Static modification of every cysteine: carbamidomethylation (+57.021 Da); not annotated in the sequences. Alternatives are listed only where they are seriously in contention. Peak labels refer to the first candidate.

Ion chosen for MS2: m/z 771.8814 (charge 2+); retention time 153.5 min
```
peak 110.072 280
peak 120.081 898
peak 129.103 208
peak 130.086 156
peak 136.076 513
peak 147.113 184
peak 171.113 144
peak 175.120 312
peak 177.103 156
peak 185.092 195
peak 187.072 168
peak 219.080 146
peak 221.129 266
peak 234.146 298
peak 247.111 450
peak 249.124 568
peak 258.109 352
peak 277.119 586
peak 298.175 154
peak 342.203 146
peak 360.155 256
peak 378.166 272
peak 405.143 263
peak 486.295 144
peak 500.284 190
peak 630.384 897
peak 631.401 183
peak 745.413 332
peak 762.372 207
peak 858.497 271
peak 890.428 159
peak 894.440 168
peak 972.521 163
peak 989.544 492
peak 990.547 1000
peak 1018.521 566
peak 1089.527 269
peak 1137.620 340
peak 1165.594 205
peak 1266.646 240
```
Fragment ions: y1 at 147.113, y2 at 234.146, y6 at 630.384, y7 at 745.413, y8 at 858.497, y9 at 1018.521, y10 at 1165.594, y11 at 1266.646, b2 at 277.119, b3 at 378.166, y1-H2O at 129.103, y1-NH3 at 130.086, b3-H2O at 360.155, a2 at 249.124, int PS at 185.092, int PSL at 298.175, immonium F at 120.081
Top candidate: FETFCLDPSLVSK
Certainty: very high, 99%
Error: +3.0 ppm | Share of listed intensity explained: 49% | Bond coverage: 8 of 12 | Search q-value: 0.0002 | Organism: Gallus gallus | Neutral mass: 1541.748 Da

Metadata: The sample: organism: Gallus gallus; fraction: high-pH fraction 7. Digestion was done with trypsin. Acquisition: HCD on Q Exactive.